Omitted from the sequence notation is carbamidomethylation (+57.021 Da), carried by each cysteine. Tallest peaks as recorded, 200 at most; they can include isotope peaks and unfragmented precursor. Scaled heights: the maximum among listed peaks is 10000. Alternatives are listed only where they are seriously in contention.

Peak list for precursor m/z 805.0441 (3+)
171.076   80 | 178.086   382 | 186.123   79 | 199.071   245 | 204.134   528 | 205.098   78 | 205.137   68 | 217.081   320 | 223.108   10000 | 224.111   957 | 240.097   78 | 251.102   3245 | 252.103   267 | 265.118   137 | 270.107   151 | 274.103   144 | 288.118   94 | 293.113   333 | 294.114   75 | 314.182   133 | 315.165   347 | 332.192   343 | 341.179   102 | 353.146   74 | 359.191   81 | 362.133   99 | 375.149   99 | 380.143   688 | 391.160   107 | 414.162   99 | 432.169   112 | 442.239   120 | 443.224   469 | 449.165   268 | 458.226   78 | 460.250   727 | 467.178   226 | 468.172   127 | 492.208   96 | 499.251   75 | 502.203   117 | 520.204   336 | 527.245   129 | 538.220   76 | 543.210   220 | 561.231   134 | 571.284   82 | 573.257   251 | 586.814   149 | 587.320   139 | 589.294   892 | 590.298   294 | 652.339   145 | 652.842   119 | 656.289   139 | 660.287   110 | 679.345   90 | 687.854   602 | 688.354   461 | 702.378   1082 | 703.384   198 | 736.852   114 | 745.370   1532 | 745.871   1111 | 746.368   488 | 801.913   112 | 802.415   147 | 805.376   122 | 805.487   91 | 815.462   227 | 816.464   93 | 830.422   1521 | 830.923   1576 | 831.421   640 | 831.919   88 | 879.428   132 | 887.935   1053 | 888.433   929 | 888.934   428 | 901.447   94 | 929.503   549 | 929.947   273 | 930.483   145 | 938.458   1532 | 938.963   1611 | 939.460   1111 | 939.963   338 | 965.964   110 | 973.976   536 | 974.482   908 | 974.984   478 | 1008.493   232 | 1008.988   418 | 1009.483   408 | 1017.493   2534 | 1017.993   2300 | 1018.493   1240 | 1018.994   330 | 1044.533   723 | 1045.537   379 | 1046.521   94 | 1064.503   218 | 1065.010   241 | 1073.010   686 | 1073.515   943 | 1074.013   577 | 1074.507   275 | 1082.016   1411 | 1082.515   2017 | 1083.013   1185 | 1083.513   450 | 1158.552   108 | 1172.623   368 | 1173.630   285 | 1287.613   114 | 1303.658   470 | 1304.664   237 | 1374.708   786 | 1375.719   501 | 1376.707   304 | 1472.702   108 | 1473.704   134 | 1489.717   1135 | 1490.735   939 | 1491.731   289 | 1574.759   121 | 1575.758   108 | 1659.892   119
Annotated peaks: 186.123 is y2-H2O | 199.071 is ES-H2O internal | 204.134 is y2 | 205.137 is y2 13C | 217.081 is ES internal | 223.108 is a2 | 224.111 is a2 13C | 251.102 is b2 | 252.103 is b2 13C | 265.118 is YE-CO internal | 270.107 is ESA-H2O internal | 274.103 is TDG internal | 288.118 is ESA internal | 293.113 is YE internal | 294.114 is YE internal 13C | 314.182 is y3-H2O | 315.165 is y3-NH3 | 332.192 is y3 | 362.133 is b3-H2O | 375.149 is SATD internal | 380.143 is b3 | 442.239 is y4-H2O | 443.224 is y4-NH3 | 449.165 is b4-H2O | 460.250 is y4 | 467.178 is b4 | 499.251 is LEQQ internal | 520.204 is b5-H2O | 538.220 is b5 | 571.284 is y5-H2O | 586.814 is y10^2+ | 587.320 is y10^2+ 13C | 589.294 is y5 | 590.298 is y5 13C | 652.339 is y11^2+ | 652.842 is y11^2+ 13C | 679.345 is y12-NH3^2+ | 687.854 is y12^2+ | 688.354 is y12^2+ 13C | 702.378 is y6 | 703.384 is y6 13C | 736.852 is y13-NH3^2+ | 745.370 is y13^2+ | 745.871 is y13^2+ 13C | 746.368 is y13^2+ 13C2 | 801.913 is y14^2+ | 802.415 is y14^2+ 13C | 815.462 is y7 | 816.464 is y7 13C | 830.422 is y15^2+ | 830.923 is y15^2+ 13C | 831.421 is y15^2+ 13C2 | 831.919 is y15^2+ 13C3 | 879.428 is y16-NH3^2+ | 887.935 is y16^2+ | 888.433 is y16^2+ 13C | 888.934 is y16^2+ 13C2 | 929.503 is y8 | 929.947 is y17-NH3^2+ | 938.458 is y17^2+ | 938.963 is y17^2+ 13C | 939.460 is y17^2+ 13C2 | 939.963 is y17^2+ 13C3 | 973.976 is y18^2+ | 974.482 is y18^2+ 13C | 974.984 is y18^2+ 13C2 | 1008.493 is y19-H2O^2+ | 1008.988 is y19-NH3^2+ | 1009.483 is y19-NH3^2+ 13C | 1017.493 is y19^2+ | 1017.993 is y19^2+ 13C | 1018.493 is y19^2+ 13C2 | 1018.994 is y19^2+ 13C3 | 1044.533 is y9 | 1045.537 is y9 13C | 1073.010 is y20-H2O^2+ | 1073.515 is y20-H2O^2+ 13C | 1074.013 is y20-H2O^2+ 13C2 | 1074.507 is y20-H2O^2+ 13C3 | 1082.016 is y20^2+ | 1082.515 is y20^2+ 13C | 1083.013 is y20^2+ 13C2 | 1083.513 is y20^2+ 13C3 | 1172.623 is y10 | 1173.630 is y10 13C | 1303.658 is y11 | 1304.664 is y11 13C | 1374.708 is y12 | 1375.719 is y12 13C | 1472.702 is y13-NH3 | 1473.704 is y13-NH3 13C | 1489.717 is y13
Putative peptide: SYESATDGIN[Deamidated]AMKDNLLEQQGK (near certain)
Modified residues: deamidation on N10
Elemental formula: C100H161N27O40S
Precursor error: -0.4 ppm
Taxon: Nezara viridula
Neutral mass: 2412.110 Da
Stretches of unproven order: S1-Y2, G21-K22

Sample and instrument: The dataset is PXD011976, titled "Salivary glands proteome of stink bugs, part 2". The sample comes from Nezara viridula. The sample: material: salivary glands; sex and stage: mature female; extract: soluble protein extract, trypsin digest. Digestion protease: trypsin. Analysis was carried out on Q Exactive Plus.